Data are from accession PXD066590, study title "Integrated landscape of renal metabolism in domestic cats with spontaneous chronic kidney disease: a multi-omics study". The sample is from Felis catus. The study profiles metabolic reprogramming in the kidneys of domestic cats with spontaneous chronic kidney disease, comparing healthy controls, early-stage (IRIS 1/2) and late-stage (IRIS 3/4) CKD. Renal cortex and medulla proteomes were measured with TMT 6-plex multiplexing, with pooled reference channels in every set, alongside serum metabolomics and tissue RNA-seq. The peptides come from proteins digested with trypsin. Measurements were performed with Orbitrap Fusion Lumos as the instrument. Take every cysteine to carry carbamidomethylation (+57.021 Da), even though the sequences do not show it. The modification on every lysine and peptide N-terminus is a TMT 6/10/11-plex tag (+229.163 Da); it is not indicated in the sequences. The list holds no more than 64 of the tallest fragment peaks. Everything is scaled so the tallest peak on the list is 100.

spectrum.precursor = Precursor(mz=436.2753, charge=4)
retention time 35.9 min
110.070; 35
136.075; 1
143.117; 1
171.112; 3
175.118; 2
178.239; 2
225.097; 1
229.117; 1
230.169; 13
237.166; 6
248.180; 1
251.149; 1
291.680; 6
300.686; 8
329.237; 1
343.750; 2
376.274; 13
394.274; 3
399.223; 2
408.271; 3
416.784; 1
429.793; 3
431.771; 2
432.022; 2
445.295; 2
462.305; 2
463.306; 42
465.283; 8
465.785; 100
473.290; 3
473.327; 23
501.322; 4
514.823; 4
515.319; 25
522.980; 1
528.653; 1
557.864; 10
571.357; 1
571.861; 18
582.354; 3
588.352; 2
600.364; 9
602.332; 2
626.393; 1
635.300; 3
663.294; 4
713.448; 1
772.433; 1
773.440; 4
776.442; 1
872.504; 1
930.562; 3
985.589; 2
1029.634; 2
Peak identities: 376.27 y1 +K; 463.31 y2 +S; 600.36 y3 +H; 300.69 y3++; 713.45 y4 +L; 329.24 b1 +V; 343.75 b2++ +K; 408.27 b3++ +E; 930.56 b4 +D; 465.79 b4++; 1029.63 b5 +V; 515.32 b5++; 571.86 b6++ +L; 445.30 y2-H2O; 582.35 y3-H2O; 291.68 y3-H2O++; 431.77 p-H2O++++; 432.02 p-NH3++++; 225.10 int(HS); 251.15 int(LH); 602.33 int(KED); 110.07 immonium H; 230.17 whole tag
Hits:
* VKEDVLHSK, very strong
Monoisotopic mass: 1741.0707 Da; Mass error: +0.8 ppm; Matched intensity: 74%; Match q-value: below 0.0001; Protein match: LDL receptor related protein associated protein 1 (LRPAP1, A0ABI7ZB08); Residues: 367-375; Organism: Felis catus; Order taken from the database: none